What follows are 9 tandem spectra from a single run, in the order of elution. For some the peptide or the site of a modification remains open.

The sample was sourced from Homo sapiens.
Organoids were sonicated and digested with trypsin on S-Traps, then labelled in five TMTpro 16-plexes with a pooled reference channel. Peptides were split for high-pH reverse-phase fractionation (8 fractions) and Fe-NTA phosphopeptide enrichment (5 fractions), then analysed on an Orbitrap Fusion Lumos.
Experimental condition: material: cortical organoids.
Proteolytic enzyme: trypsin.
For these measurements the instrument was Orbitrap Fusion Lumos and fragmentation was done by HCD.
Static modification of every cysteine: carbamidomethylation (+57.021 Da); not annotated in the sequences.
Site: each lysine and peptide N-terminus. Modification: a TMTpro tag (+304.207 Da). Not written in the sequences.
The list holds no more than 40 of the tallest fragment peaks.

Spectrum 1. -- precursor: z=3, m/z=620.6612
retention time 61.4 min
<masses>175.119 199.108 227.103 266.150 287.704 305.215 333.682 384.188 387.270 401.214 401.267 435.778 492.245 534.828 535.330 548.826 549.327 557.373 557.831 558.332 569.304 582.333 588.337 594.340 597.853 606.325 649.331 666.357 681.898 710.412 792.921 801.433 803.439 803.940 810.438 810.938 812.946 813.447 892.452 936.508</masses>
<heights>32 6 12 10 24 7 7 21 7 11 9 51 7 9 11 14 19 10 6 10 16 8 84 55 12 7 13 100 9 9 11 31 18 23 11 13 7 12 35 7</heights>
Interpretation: LRVQS(ph)PEPPAPER - 99%
Assignments:
- y1, 175.119
- internal PE-CO, 199.108
- internal PE, 227.103
- internal PPA, 266.150
- b2²⁺, 287.704
- tag ion, 305.215
- y6²⁺, 333.682
- y3-NH3, 384.188
- y3, 401.214
- b4²⁺, 401.267
- b5-H3PO4²⁺, 435.778
- internal PEPPA, 492.245
- b7-H3PO4²⁺, 548.826
- b7-H3PO4²⁺ isotope, 549.327
- b2-NH3, 557.373
- y5, 569.304
- y6-NH3, 649.331
- y6, 666.357
- y8, 892.452

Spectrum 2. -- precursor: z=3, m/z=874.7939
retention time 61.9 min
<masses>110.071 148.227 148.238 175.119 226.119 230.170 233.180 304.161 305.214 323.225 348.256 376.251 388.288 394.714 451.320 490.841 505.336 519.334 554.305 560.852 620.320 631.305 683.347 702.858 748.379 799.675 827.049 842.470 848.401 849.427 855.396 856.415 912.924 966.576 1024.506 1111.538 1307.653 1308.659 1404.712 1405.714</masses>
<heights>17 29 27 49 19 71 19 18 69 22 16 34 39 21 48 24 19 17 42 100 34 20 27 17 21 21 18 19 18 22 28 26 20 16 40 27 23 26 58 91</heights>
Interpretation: AKTQT(ph)PPVSPAPQPTEER - 98%
Assignments:
- y1, 175.119
- y2, 304.161
- tag ion, 305.214
- a1, 348.256
- b1, 376.251
- b4²⁺, 519.334
- b5-H3PO4²⁺, 560.852
- y5, 631.305
- y13²⁺, 702.858
- y7, 856.415
- y9, 1024.506
- y10, 1111.538
- y12, 1307.653
- y12 isotope, 1308.659
- y13, 1404.712
- y13 isotope, 1405.714

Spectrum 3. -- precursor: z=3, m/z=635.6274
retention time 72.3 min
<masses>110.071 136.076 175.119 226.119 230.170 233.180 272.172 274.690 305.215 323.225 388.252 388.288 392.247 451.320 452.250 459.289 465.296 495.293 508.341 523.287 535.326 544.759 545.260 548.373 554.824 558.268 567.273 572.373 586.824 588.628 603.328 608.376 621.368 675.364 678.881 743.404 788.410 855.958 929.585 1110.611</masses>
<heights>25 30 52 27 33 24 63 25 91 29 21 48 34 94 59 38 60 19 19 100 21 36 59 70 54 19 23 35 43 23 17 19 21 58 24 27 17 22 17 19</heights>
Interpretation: M(ox)AT(ph)LYSRTQT(ph)PR - 20%; M(ox)ATLY(ph)SRTQT(ph)PR - 15%; M(ox)ATLYS(ph)RTQT(ph)PR - 15%; M(ox)ATLYSRT(ph)QT(ph)PR - 15%
The fragments leave the site open.
Assignments, assuming the first:
- Imm-Y, 136.076
- y1, 175.119
- y2, 272.172
- tag ion, 305.215
- b1, 452.250
- b2-CH4SO, 459.289
- a2, 495.293
- b2, 523.287

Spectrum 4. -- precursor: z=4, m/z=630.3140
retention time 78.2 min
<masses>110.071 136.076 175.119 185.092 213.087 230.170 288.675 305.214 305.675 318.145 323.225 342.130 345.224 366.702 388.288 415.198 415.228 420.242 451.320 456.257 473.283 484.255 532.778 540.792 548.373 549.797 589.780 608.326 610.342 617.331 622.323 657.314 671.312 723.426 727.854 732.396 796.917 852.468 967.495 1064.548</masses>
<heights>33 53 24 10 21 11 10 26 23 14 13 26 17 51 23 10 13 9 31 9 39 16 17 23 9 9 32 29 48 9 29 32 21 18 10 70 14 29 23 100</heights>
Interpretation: DRSS(ph)PPPGYIPDELHQVAR - 85%; DRS(ph)SPPPGYIPDELHQVAR - 15%
The fragments leave the site open.
Assignments, assuming the first:
- Imm-H, 110.071
- Imm-Y, 136.076
- y1, 175.119
- internal PD-CO, 185.092
- internal PD, 213.087
- b2²⁺, 288.675
- tag ion, 305.214
- y5²⁺, 305.675
- internal PGY, 318.145
- internal PDE, 342.130
- y3, 345.224
- b4-H3PO4²⁺, 366.702
- internal PPGY, 415.198
- b5-H3PO4²⁺, 415.228
- b1, 420.242
- y4-NH3, 456.257
- y4, 473.283
- y8²⁺, 484.255
- y9²⁺, 532.778
- b8-H3PO4²⁺, 540.792
- b8²⁺, 589.780
- y5, 610.342
- b9-H3PO4²⁺, 622.323
- b9²⁺, 671.312
- y6, 723.426
- b10²⁺, 727.854
- b4-H3PO4, 732.396
- y7, 852.468
- y8, 967.495
- y9, 1064.548

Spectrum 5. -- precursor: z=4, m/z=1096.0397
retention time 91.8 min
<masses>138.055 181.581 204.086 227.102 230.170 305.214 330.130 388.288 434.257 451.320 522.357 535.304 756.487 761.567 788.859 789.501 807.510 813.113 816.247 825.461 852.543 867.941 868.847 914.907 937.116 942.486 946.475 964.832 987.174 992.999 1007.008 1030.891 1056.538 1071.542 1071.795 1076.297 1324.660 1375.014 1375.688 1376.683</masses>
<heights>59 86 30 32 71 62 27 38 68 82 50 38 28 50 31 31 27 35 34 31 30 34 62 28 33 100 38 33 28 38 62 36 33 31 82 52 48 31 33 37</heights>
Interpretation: ETPQGELRPEVVEDEVPRS(ph)PVAEEPGGGGSSSSEAK - 65%; ETPQGELRPEVVEDEVPRSPVAEEPGGGGS(ph)SSSEAK - 10%; ETPQGELRPEVVEDEVPRSPVAEEPGGGGSS(ph)SSEAK - 10%
The fragments leave the site open.
Assignments, assuming the first:
- tag ion, 305.214
- internal AEE, 330.130
- b1, 434.257
- y1, 451.320
- y2, 522.357
- b2, 535.304
- y5, 825.461
- b14²⁺, 942.486
- b6, 946.475
- b15²⁺, 1007.008
- y8, 1056.538
- prec-H3PO4⁴⁺, 1071.542
- prec-H3PO4⁴⁺ isotope, 1071.795
- y12, 1324.660

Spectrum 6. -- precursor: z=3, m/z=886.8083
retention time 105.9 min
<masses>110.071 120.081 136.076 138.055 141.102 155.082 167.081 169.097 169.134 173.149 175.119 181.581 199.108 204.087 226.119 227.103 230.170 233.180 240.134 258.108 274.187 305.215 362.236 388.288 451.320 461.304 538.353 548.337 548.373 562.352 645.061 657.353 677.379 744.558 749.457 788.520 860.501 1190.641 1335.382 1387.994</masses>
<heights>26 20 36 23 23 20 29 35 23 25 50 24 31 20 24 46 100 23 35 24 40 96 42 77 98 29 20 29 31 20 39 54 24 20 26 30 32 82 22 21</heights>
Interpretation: GPES(ph)PSPKPEYSVIVEVR - 80%; GPESPS(ph)PKPEYSVIVEVR - 10%
The fragments leave the site open.
Assignments, assuming the first:
- Imm-Y, 136.076
- y1, 175.119
- y2, 274.187
- tag ion, 305.215
- b1, 362.236
- b4-H3PO4, 657.353
- y12²⁺, 860.501
- y10, 1190.641

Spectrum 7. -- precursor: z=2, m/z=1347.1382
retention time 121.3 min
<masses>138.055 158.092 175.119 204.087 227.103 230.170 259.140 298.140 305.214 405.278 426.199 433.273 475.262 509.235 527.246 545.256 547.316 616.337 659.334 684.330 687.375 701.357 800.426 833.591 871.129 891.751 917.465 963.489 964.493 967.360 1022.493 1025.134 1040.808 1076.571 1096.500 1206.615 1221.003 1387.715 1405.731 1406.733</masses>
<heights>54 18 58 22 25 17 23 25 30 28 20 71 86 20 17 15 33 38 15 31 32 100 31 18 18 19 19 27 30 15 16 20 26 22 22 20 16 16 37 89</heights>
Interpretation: QNS(ph)ATESADSIEIYVPEAQTR - 90%
Assignments:
- y1-NH3, 158.092
- y1, 175.119
- internal PE, 227.103
- y2-NH3, 259.140
- internal PEA, 298.140
- tag ion, 305.214
- a1, 405.278
- internal PEAQ, 426.199
- b1, 433.273
- y4, 475.262
- internal PEAQT, 527.246
- b2, 547.316
- b3-H3PO4, 616.337
- y6-NH3, 684.330
- b4-H3PO4, 687.375
- y6, 701.357
- y7, 800.426
- b6-H3PO4, 917.465
- y8, 963.489
- y8 isotope, 964.493
- y9, 1076.571
- y12-H2O, 1387.715
- y12, 1405.731

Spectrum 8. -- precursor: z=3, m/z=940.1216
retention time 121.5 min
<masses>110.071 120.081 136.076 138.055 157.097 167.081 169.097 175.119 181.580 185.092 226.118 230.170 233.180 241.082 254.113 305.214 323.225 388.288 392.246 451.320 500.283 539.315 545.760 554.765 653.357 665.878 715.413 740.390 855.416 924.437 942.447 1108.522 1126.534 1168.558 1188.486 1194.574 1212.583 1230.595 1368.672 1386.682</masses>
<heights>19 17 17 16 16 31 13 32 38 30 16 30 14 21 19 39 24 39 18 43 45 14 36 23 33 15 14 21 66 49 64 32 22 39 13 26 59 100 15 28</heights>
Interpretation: SFNSDSPSIIGVPSETQTS(ph)PVER - 55%; SFNSDSPS(ph)IIGVPSETQTSPVER - 15%; SFNSDSPSIIGVPSET(ph)QTSPVER - 5%; SFNSDSPSIIGVPSETQT(ph)SPVER - 5%
The fragments leave the site open.
Assignments, assuming the first:
- Imm-F, 120.081
- internal GV, 157.097
- internal SP-H2O, 167.081
- y1, 175.119
- internal SP, 185.092
- tag ion, 305.214
- b1, 392.246
- y4, 500.283
- b2, 539.315
- b3, 653.357
- b4, 740.390
- b5, 855.416
- b6-H2O, 924.437
- b6, 942.447
- b8-H2O, 1108.522
- b8, 1126.534
- y11-H3PO4, 1212.583
- y13-H3PO4, 1368.672

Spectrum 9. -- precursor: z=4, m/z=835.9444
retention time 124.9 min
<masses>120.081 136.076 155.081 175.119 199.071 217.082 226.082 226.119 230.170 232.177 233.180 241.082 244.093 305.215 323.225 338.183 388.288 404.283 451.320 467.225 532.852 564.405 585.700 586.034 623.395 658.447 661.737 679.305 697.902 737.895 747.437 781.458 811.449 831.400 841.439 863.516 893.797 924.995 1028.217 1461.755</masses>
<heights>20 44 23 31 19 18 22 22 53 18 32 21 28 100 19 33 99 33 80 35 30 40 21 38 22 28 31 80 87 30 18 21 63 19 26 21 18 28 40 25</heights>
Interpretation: VIKDEALS(ph)DGDDLRDFPSDLK - 90%
Assignments:
- Imm-F, 120.081
- tag ion, 305.215
- b1, 404.283
- y1, 451.320
- b4²⁺, 532.852
- y2, 564.405
- y9²⁺, 697.902
- b9-H3PO4²⁺, 781.458
- prec-H3PO4⁴⁺, 811.449
- y12²⁺, 841.439
- y5, 863.516
- b12-H3PO4²⁺, 924.995